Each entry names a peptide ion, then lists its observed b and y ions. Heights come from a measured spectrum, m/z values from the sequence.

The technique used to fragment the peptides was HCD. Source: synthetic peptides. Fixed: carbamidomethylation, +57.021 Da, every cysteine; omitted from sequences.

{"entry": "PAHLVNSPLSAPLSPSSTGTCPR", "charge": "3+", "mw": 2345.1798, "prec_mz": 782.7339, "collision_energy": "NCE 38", "mass_to_charge": [962.436,1049.468,719.383,169.097,1259.605,419.240,865.383,175.119,778.351,306.156,518.309,1087.589,590.271,1162.552,691.319,272.172,632.352,481.722,929.520,1016.552,408.722,360.195,465.264,533.250,508.780], "I": [100,50,41,39,37,26,25,23,23,21,19,19,16,13,13,13,12,12,10,9,7,7,6,5,4], "annotation": ["y9","y10","b7","b2","y12","b4","y8","y1","y7","b3","b5","b11","y5","y11","y6","y2","b6","y9++","b9","b10","b8++","b7++","b9++","y4","b10++"]}

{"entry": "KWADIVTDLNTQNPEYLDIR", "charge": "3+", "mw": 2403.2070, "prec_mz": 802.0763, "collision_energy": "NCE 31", "mass_to_charge": [905.473,288.203,1019.516,929.473,679.377,453.240,713.398,1042.557,614.330,808.420,629.327,1147.574,175.119,403.230,516.314,1156.600,1248.622,814.446,386.219,501.246,315.182,750.378,465.240], "I": [100,48,41,25,24,17,16,13,13,12,10,9,9,9,9,8,8,6,3,3,2,2,2], "annotation": ["y7","y2","y8","b8","y5","y7++","b6","b9","b5","y6","b11++","y9","y1","y3","y4","b10","y10","b7","b3","b4","b2","b13++","b8++"]}

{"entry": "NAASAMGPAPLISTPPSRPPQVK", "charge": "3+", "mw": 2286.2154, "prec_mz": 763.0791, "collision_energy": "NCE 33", "mass_to_charge": [1005.584,186.087,1193.664,257.124,758.946,871.502,1516.885,1106.632,1306.748,503.296,937.022,147.113,842.991,568.345,1016.056,1051.575,908.531,415.194,972.540,246.181], "I": [100,65,53,49,38,29,21,20,20,18,17,15,13,11,11,10,9,9,7,6], "annotation": ["y9","b2","y11","b3","y14++","y17++","y14","y10","y12","y9++","y18++","y1","y16++","y5","y20++","y21++","y8","b5","y19++","y2"]}

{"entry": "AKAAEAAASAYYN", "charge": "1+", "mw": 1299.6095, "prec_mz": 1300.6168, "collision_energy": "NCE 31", "mass_to_charge": [684.367,613.330,1005.500,842.437,771.400,542.293,471.256,1168.563,342.214,200.139], "I": [100,95,84,73,64,59,50,27,25,23], "annotation": ["b8","b7","b11","b10","b9","b6","b5","b12","b4","b2"]}

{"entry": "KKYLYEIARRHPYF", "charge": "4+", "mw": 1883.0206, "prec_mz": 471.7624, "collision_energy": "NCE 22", "mass_to_charge": [594.817,530.296,676.349,573.654,451.235,166.086,585.982,473.754,348.708,129.102,486.949,267.176,413.229,533.345,426.202,441.263,488.930,543.284,696.408,814.423,396.881,420.261,353.866,329.150,257.197], "I": [100,47,39,23,18,17,17,12,12,10,8,7,5,5,3,2,2,2,2,2,2,1,1,1,1], "annotation": ["y9++","y8++","y10++","b13+++","y10+++","y1","y13+++","y7++","b5++","b2++","b11+++","b4++","b6++","b4","y3","b10+++","y11+++","y12+++","b5","y12++","y9+++","b3","y8+++","y2","b2"]}

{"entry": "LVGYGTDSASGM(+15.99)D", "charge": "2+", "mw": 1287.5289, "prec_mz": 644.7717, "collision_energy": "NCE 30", "mass_to_charge": [213.160,281.080,425.134,338.102,134.045,270.181,1008.463,1076.384,864.410,856.299,496.171,706.341,793.373,433.245], "I": [100,96,64,58,51,46,38,29,20,19,14,12,11,11], "annotation": ["b2","y2","y4","y3","y1","b3","b11","y11","b9","y9","y5","b7","b8","b4"]}

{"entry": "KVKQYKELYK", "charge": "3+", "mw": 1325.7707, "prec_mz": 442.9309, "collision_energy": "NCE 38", "mass_to_charge": [147.113,310.176,552.303,228.171,843.461,971.520,423.260,680.398,550.311,647.388,452.766,599.845], "I": [100,71,42,28,27,24,22,21,15,14,7,6], "annotation": ["y1","y2","y4","b2","y6","y7","y3","y5","y8++","b5","b7++","y9++"]}